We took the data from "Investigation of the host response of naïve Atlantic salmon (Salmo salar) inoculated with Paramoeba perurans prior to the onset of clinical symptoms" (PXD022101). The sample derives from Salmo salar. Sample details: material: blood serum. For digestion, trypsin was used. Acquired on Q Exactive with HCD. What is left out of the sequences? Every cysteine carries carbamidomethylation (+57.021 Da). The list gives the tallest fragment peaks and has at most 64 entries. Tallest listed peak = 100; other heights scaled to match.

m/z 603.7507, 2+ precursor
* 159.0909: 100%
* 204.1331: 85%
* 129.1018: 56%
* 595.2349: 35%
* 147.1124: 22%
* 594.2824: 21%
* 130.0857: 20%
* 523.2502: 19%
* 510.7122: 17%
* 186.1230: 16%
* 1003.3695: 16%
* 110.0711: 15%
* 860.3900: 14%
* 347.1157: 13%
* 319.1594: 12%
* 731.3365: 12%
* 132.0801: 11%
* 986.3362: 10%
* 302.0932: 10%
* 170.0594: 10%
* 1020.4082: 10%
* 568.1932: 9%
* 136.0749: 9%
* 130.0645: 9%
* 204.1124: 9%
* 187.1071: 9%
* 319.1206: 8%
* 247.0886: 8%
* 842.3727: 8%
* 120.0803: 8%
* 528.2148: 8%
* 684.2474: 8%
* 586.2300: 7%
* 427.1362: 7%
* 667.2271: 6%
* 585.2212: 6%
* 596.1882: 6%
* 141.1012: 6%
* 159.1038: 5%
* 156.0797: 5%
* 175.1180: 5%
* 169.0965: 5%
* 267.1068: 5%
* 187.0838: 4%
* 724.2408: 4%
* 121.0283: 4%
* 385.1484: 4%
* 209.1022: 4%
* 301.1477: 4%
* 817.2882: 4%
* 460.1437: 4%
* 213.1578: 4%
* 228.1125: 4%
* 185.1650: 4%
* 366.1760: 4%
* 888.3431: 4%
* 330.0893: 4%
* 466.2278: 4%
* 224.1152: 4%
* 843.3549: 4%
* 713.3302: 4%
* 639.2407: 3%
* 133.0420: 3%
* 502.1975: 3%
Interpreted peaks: y1 (147.1124), y2 (204.1331), y3 (319.1594), y4 (466.2278), y5 (523.2502), y6 (594.2824), y7 (731.3365), y7^2+ (366.1760), y8 (860.3900), y9 (1020.4082), y9^2+ (510.7122), b2 (347.1157), b5 (684.2474), b7 (888.3431), b8 (1003.3695), y1-H2O (129.1018), y1-NH3 (130.0857), y2-H2O (186.1230), y2-NH3 (187.1071), y3-H2O (301.1477), y7-H2O (713.3302), y8-H2O (842.3727), y8-NH3 (843.3549), a2 (319.1206), prec-NH3^2+ (595.2349), int HA (209.1022), int EH (267.1068), int CEH (427.1362), imm. H (110.0711), imm. F (120.0803), imm. C(cam) (133.0420), imm. W (159.0909)
Candidates, best first:
1. WCEHAGFDGK [0.99]
Formula: C53H71N15O16S; Error: -4.6 ppm; Matched intensity: 74%; Cleavages seen: 9 of 9; From protein: Properdin-like (LOC106572045, A0A1S3MDI6); Location: 342-351; Species: Salmo salar; Measured neutral mass: 1205.487 Da; Residues whose order the peaks leave open: none